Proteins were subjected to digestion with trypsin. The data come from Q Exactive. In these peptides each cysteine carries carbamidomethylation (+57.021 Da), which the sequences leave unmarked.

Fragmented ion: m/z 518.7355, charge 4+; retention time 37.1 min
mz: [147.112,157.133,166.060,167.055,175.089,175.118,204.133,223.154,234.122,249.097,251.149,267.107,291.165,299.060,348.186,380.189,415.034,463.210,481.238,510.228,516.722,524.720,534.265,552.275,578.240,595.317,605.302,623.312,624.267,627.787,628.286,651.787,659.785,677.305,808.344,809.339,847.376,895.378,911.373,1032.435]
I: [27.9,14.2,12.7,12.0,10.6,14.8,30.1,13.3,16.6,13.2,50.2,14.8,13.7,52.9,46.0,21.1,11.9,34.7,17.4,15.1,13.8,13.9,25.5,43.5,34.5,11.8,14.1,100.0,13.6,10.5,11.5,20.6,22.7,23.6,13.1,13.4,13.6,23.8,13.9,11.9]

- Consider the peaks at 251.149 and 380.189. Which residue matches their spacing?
  Taking the difference yields 129.040, in agreement with glutamate (E), residue mass 129.043.

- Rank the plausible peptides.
  - LHETAAM(ox)AAQHSMVDDGSGK, good
- LHETAAMAAQHSM(ox)VDDGSGK, speculative
The peaks do not settle the modification site.

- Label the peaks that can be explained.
  147.112 is y1; 204.133 is y2; 223.154 is a2; 249.097 is internal-HE-H2O; 251.149 is b2; 267.107 is internal-HE; 291.165 is y3; 348.186 is y4; 380.189 is b3; 463.210 is y5; 481.238 is b4; 516.722 is y10(2+); 534.265 is b5-H2O; 552.275 is b5; 578.240 is y6; 595.317 is a6; 605.302 is b6-H2O; 623.312 is b6; 651.787 is y13(2+); 677.305 is y7; 808.344 is y8; 895.378 is y9; 1032.435 is y10

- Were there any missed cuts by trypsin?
  Zero missed sites.

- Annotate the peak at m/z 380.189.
  The ion b3 accounts for m/z 380.189: the first 3 residues (LHE), charge 1+.